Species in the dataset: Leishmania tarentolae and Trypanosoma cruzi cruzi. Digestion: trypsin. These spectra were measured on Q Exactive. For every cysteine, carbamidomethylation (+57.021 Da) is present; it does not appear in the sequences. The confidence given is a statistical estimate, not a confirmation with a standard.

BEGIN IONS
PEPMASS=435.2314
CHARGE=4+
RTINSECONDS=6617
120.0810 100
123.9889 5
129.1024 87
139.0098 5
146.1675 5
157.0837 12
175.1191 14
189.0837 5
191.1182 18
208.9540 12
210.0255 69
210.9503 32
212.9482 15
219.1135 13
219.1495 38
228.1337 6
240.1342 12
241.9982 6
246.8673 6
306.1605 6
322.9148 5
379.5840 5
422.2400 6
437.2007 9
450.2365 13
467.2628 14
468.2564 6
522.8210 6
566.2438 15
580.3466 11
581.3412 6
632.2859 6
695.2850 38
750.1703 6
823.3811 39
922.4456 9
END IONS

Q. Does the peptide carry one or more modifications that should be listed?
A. Nope.

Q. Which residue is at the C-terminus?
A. Arginine, R.

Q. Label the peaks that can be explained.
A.
immonium F	120.0810
y1	175.1191
internal AF-CO	191.1182
internal AF	219.1135
internal LN	228.1337
b2-H2O	240.1342
y2	306.1605
y3	437.2007
b4-H2O	467.2628
y4	566.2438
b5-H2O	580.3466
y5	695.2850
y6	823.3811
y7	922.4456

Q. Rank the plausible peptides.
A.
#1 EKLNLAFVKEEMMR (firm, 99%)

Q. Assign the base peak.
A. m/z 120.0810: immonium F, the immonium ion of phenylalanine.

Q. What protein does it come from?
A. Uncharacterized protein (LtaPh_3215351, A0A640KQ23, Leishmania tarentolae), residues 34 to 47.

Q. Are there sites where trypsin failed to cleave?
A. missed=2; after K2 and K9.

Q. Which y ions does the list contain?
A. y1, y2, y3, y4, y5, y6 and y7.